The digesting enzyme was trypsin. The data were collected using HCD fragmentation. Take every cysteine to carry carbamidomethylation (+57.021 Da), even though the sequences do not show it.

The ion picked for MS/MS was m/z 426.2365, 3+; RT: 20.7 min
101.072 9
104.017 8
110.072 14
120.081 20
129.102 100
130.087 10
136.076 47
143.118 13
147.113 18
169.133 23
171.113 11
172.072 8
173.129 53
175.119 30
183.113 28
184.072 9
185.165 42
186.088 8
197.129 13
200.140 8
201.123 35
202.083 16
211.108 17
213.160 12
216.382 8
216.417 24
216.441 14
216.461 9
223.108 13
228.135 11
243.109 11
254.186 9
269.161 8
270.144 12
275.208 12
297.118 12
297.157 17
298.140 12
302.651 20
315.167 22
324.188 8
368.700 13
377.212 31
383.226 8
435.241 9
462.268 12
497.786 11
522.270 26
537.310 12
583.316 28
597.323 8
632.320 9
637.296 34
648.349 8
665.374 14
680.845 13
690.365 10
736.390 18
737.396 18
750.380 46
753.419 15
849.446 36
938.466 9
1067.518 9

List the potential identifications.
LNSIVLDSCKK
Confidence: 99%

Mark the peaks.
129.102 y1-H2O | 750.380 y6 | 849.446 y7 | 637.296 y5 | 522.270 y4 | 315.167 b3 | 147.113 y1 | 211.108 b2-NH3 | 297.157 b3-H2O | 298.140 b3-NH3 | 275.208 y2 | 228.135 b2 | 130.087 y1-NH3 | 435.241 y3 | 200.140 a2

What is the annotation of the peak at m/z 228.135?
m/z 228.135 is identified as b2, representing the first 2 residues (LN), charge 1+.

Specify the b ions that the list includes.
b2 and b3.

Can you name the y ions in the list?
y1, y2, y3, y4, y5, y6 and y7.

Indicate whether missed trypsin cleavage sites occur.
1, located after K10.